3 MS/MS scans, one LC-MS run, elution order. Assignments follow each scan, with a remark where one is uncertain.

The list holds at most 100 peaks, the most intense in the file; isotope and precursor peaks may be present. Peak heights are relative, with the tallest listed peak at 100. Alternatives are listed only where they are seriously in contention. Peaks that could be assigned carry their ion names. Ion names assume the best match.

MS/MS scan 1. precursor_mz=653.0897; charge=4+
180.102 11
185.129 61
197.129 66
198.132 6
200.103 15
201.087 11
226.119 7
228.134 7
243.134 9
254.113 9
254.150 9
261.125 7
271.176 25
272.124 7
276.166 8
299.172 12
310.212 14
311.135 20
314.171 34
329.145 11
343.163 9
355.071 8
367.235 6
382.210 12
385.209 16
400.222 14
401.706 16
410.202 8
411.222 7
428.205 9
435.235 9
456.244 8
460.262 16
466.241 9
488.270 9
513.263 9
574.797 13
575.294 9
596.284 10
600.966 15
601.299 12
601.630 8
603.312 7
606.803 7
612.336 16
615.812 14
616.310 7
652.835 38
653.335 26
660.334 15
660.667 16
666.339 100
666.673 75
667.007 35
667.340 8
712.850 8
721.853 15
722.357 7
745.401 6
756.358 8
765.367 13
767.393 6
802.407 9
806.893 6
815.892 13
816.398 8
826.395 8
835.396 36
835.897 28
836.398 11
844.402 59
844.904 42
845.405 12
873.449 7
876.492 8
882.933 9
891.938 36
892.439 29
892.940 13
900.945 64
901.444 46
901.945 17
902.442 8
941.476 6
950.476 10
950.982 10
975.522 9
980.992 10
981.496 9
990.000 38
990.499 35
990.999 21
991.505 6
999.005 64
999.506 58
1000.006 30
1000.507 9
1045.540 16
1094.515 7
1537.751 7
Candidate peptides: none found
Precursor neutral mass: 2608.330 Da

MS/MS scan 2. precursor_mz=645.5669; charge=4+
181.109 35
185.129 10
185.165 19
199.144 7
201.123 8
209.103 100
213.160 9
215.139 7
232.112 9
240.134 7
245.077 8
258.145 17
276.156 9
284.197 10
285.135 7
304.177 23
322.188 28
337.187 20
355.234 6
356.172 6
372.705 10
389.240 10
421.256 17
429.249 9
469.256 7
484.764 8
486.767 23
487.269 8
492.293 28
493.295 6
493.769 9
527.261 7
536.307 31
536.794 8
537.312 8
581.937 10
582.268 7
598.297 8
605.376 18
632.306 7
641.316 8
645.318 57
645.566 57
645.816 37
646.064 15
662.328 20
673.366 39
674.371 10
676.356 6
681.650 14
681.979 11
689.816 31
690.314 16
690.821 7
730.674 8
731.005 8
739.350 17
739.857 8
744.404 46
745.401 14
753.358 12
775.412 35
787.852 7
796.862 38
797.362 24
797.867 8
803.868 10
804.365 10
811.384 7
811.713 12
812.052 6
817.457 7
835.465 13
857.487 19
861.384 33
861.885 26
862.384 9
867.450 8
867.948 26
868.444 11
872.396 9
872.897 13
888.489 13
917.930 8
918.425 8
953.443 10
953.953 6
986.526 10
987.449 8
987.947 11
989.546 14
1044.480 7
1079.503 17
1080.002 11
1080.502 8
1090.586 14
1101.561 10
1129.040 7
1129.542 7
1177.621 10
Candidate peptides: none found
Precursor neutral mass: 2578.238 Da
Some peaks fit a peptide that may have been co-isolated: HAIVAITEHMC(+57.02)DVDELAHFIEK [z=4] - b2 at 209.103, y2 at 276.156, b3 at 322.188, y3 at 389.240, b4 at 421.256, b5 at 492.293, y4 at 536.307, b6 at 605.376, y5 at 673.366, y6 at 744.404, b8 at 835.465, y7 at 857.487, y8 at 986.526, y9 at 1101.561

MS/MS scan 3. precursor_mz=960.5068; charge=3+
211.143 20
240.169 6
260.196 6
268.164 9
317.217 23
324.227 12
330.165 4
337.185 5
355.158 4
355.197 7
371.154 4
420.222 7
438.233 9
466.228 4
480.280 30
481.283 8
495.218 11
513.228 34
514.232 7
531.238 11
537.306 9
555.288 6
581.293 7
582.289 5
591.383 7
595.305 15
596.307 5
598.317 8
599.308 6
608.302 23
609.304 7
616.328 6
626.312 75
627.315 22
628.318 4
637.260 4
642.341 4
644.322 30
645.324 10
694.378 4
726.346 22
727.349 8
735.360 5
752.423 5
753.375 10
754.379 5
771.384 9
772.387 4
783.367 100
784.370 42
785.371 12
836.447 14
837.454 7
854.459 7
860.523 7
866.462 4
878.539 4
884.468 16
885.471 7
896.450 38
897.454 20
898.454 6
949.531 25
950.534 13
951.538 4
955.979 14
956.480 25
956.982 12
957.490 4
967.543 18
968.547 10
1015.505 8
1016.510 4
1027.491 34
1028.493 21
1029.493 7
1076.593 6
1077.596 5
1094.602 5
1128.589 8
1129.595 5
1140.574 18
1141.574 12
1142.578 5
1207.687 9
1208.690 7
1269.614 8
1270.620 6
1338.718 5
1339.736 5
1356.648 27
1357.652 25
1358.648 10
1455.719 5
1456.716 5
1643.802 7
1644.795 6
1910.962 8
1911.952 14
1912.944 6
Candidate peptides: no confident match
Precursor neutral mass: 2878.499 Da

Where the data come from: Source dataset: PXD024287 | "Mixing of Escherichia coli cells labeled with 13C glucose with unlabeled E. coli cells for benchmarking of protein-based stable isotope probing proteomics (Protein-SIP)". The biological source of the sample is Escherichia coli. Benchmark for protein-based stable isotope probing (Protein-SIP) algorithms. Escherichia coli was grown to near-complete labeling on M9 glucose in which 1% or 10% of the glucose was single-carbon (13C2) or fully labeled (13C1-6) 13C glucose, in triplicate cultures. Labeled cells were then mixed with unlabeled cells at fixed ratios (50% to 99% unlabeled) to test quantification of partial labeling. Conditions of this sample: strain: K-12; material: cell pellet; medium: M9 minimal medium with glucose. The sample was digested using trypsin. The instrument was Q Exactive Plus, and the fragmentation method was HCD.